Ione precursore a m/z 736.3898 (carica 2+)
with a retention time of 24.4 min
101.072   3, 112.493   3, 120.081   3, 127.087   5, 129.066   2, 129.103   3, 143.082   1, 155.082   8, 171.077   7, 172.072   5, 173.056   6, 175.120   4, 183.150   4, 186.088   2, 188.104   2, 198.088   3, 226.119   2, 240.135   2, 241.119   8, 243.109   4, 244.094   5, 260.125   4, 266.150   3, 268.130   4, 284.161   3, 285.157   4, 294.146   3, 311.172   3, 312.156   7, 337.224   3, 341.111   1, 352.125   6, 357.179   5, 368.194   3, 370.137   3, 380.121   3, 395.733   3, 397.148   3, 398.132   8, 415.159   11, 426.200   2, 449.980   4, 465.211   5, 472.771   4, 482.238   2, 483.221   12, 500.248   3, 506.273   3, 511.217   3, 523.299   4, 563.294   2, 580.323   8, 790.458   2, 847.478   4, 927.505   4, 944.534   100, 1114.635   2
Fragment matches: y1 175.120, y5 523.299, y6 580.323, y8 790.458, y8^2 395.733, y9 847.478, y10 944.534, y10^2 472.771, y12 1114.635, b2 173.056, b3 244.094, b5 415.159, y5-NH3 506.273, y6-NH3 563.294, y10-NH3 927.505, b4-NH3 341.111, b5-H2O 397.148, b5-NH3 398.132, b6-NH3 511.217, internal GA-CO 101.072, internal PG-CO 127.087, internal GA 129.066, internal PG 155.082, internal NG 172.072, internal AN 186.088, internal GAN 243.109, internal NGI 285.157
Shortlist:
  DGANGIPGPIGPPGPR (99%)
Modifications: none; Molecular formula: C64H102N20O20; Bonds covered: 10 of 15; Source protein: Collagen alpha-1(II) chain (COL2A1, P02458); Taxon: Homo sapiens; Precursor neutral mass: 1470.765 Da; Residues the ladder does not order: D1-G2, P9-I10, P12-P15

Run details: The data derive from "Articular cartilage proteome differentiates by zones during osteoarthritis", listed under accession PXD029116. organism=Homo sapiens. Laser microdissection of cartilage zones, in situ trypsin digestion with RapiGest, label-free data-dependent LC-MS/MS on Q Exactive with Dionex Ultimate 3000 nanoLC. Sample conditions: material: articular cartilage; extract: deep zone. The peptides result from digestion with trypsin. Spectra from Q Exactive.